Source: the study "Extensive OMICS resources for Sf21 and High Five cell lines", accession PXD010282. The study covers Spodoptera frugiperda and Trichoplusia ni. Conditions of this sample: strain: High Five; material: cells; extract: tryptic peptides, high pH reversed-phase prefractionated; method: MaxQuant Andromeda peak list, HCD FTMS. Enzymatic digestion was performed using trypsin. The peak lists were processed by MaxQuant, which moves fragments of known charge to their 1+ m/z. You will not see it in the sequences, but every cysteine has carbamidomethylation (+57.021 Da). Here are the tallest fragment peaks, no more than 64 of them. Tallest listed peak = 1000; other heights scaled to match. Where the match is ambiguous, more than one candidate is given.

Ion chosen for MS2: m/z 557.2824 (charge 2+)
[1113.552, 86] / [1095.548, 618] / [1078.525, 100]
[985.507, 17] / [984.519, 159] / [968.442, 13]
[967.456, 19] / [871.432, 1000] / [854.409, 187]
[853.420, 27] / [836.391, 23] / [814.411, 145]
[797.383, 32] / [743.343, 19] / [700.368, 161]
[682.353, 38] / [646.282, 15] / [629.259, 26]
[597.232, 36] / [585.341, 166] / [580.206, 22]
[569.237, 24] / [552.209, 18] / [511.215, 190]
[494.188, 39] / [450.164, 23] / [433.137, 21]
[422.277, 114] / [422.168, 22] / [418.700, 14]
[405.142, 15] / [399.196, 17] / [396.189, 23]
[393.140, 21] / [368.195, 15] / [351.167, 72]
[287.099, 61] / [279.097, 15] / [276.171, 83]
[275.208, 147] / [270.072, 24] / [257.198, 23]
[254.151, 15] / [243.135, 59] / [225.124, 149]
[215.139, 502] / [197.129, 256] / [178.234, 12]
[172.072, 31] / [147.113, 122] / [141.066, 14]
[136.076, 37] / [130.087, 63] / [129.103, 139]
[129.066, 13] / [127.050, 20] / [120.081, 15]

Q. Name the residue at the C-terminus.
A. Lysine, K.

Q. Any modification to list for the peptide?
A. No, nothing to report.

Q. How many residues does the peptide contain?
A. Its length is 9 residues.

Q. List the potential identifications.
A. ELGNDYFKK, secure, 99%

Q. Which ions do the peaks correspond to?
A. [(871.432, "y7"), (215.139, "a2"), (511.215, "b5-H2O"), (854.409, "y7-NH3"), (585.341, "y4"), (700.368, "y5"), (984.519, "y8"), (225.124, "b2-H2O"), (275.208, "y2"), (814.411, "y6"), (129.103, "y1-H2O"), (147.113, "y1"), (422.277, "y3"), (1113.552, "p"), (276.171, "int(FK)"), (130.087, "y1-NH3"), (287.099, "int(GND)"), (243.135, "b2"), (682.353, "y5-H2O"), (136.076, "Y immonium"), (797.383, "y6-NH3"), (172.072, "int(GN)"), (853.420, "y7-H2O"), (396.189, "b4-H2O"), (450.164, "int(GNDY)"), (257.198, "y2-H2O"), (393.140, "int(NDY)"), (967.456, "b8"), (399.196, "y6-NH3^2"), (120.081, "F immonium"), (279.097, "int(DY)")]

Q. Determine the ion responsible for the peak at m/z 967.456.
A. m/z 967.456 is due to b8, that is, the first 8 residues (ELGNDYFK), charge 1+.

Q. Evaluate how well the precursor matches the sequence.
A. The error is 0.0 ppm relative to the theoretical m/z of 557.2824.